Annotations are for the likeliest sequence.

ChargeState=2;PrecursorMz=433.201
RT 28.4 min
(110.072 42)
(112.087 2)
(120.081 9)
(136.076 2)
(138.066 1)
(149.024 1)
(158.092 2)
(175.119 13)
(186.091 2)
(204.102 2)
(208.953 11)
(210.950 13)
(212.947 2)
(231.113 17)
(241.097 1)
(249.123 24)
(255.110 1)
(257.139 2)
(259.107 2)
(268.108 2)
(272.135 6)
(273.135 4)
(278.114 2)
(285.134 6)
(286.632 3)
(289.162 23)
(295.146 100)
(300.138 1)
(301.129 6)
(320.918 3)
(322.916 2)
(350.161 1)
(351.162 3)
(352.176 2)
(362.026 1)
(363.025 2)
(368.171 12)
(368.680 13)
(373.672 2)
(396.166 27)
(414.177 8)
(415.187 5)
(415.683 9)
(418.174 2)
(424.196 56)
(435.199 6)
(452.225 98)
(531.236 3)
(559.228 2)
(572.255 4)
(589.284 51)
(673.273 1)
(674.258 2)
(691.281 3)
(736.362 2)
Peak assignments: y1 at 175.119, y2 at 289.162, y3 at 452.225, y4 at 589.284, y4++ at 295.146, y5++ at 368.680, b3 at 414.177, b5 at 691.281, y1-NH3 at 158.092, y2-NH3 at 272.135, y3-NH3 at 435.199, y4-NH3 at 572.255, y4-NH3++ at 286.632, b2-H2O at 259.107, b3-H2O at 396.166, b4-H2O at 559.228, b5-H2O at 673.273, b5-NH3 at 674.258, a2 at 249.123, precursor-H2O++ at 424.196, internal FH-CO at 257.139, internal HY-CO at 273.135, internal YN at 278.114, internal FH at 285.134, internal HY at 301.129, imm. H at 110.072, imm. R-NH3 at 112.087, imm. F at 120.081, imm. Y at 136.076
Peptide candidates:
1. EFHYNR	confident
PTMs: none
Elemental formula: C39H52N12O11
Calculated monoisotopic mass: 864.3879 Da
Backbone bonds with an ion: 5 of 5

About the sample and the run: The sample was sourced from Homo sapiens. Proteolysis was carried out with trypsin. The technique used to fragment the peptides was HCD.